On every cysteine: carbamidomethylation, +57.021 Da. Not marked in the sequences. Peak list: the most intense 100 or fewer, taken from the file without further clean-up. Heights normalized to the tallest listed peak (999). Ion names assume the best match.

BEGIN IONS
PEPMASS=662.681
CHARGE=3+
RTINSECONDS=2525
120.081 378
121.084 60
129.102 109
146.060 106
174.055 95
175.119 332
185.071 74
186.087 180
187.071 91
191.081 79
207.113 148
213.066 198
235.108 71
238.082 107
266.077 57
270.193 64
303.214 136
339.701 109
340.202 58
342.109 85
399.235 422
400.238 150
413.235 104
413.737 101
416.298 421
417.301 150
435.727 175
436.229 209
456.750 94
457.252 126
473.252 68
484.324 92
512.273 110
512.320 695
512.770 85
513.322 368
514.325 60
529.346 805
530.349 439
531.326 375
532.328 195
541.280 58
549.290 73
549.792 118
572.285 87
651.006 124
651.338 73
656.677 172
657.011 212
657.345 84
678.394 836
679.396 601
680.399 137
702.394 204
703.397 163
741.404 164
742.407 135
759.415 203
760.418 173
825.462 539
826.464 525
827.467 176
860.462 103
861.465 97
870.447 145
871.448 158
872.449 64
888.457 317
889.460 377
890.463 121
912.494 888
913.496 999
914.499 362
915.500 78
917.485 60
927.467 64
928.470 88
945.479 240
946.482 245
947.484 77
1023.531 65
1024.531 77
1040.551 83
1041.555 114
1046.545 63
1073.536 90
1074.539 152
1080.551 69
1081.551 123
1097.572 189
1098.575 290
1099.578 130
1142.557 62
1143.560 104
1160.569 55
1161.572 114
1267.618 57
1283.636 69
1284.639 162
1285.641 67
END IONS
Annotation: nothing assigned
First choice: no confident match

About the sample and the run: Sample from Prevotella intermedia ATCC 25611 = DSM 20706. Recorded for this sample: strain: ATCC 25611; medium: brain-heart infusion and tryptic soy broth with hemin, vitamin K and cysteine; time: 24 h growth. Peptides were generated by digestion with trypsin. Instrument: Orbitrap Fusion Lumos.